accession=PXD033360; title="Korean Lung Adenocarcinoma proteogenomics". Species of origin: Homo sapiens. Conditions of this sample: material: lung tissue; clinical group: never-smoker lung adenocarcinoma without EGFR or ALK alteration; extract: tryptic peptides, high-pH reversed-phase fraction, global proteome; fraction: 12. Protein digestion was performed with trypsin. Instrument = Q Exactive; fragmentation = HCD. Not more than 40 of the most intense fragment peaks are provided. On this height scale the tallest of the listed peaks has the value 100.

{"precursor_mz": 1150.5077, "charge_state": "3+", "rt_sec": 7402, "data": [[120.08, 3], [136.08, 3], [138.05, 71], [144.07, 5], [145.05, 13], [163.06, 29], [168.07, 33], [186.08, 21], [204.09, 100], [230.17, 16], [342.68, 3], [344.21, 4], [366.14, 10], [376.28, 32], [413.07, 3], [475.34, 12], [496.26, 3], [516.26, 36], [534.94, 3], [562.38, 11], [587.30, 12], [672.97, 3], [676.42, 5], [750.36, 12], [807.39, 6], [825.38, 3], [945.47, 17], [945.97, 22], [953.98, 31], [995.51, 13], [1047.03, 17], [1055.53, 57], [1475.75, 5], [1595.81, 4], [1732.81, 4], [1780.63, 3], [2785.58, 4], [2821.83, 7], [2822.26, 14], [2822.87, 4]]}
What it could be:
- [TMT6plex]-NGDAYGFYN[Glycan:HexNAc2Hex7]NSVK[TMT6plex] picked at isotope +2 (prob. 90%)
PTMs: a TMT 6/10/11-plex tag on the N-terminus, an N-glycan of composition HexNAc2Hex7 on N9 and a TMT 6/10/11-plex tag on K13 | Elemental formula: C138[13C]8H225N21[15N]2O71 | Monoisotopic mass: 3446.4912 Da | Intensity explained: 73% | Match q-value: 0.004 | Protein: Phospholipase B-like 1 (PLBD1, Q6P4A8) | Position in protein: 63-75 | Protein's organism: Homo sapiens | Neutral mass: 3448.501 Da (M+2 peak) | Residues whose order the peaks leave open: G2-D3, F7-N9
Peak identities: 376.28 y1, 475.34 y2, 562.38 y3, 676.42 y4, 344.21 b1, 516.26 b3, 587.30 b4, 750.36 b5, 807.39 b6, 138.05 ox HexNAc fragment, 144.07 ox HexNAc fragment, 168.07 ox HexNAc-2H2O, 186.08 ox HexNAc-H2O, 204.09 ox HexNAc, 366.14 ox HexHexNAc, 953.98 Y0^2, 1055.53 Y1^2, 120.08 imm F, 136.08 imm Y, 230.17 cleaved tag